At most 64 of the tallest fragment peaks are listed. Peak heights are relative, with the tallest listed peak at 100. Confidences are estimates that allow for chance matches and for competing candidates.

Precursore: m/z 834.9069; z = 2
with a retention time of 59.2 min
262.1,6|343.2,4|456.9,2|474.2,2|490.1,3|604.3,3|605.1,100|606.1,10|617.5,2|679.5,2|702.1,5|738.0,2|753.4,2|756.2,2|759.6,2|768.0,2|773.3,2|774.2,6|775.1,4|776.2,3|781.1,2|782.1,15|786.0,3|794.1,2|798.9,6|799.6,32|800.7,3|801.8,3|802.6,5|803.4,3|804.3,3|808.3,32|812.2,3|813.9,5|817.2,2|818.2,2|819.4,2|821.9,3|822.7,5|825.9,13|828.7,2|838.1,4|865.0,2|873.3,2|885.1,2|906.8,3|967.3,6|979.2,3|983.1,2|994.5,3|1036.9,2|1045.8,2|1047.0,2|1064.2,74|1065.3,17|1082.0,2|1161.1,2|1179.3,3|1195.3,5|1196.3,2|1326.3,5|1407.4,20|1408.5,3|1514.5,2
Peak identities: y2 262.1 | y7 838.1 | y8 967.3 | y9 1064.2 | y10 1179.3 | y11 1326.3 | b1 343.2 | b2 490.1 | b3 605.1 | b4 702.1 | b6 994.5 | b8 1195.3 | b10 1407.4 | prec-H2O²⁺ 825.9 | b3 isotope 606.1 | y9 isotope 1065.3 | b8 isotope 1196.3 | b10 isotope 1408.5
Proposed peptide: (tmt)-LFDPEYSNPDSR
Conf.: very high, 99%
Chemical formula: C71[13C]4H110N17[15N]O25
Calculated monoisotopic mass: 1667.7994 Da
Precursor error: -0.1 ppm
Intensity explained: 60%
Bond coverage: 8 of 11
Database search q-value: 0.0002
Observed mass: 1667.799 Da
Stretches of unproven order: S7-N8, P9-D10, S11-R12

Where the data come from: Sample: Mus musculus. Digestion protease: trypsin. Ions fragmented via CID. Expect fragment mass errors of up to 0.5 m/z.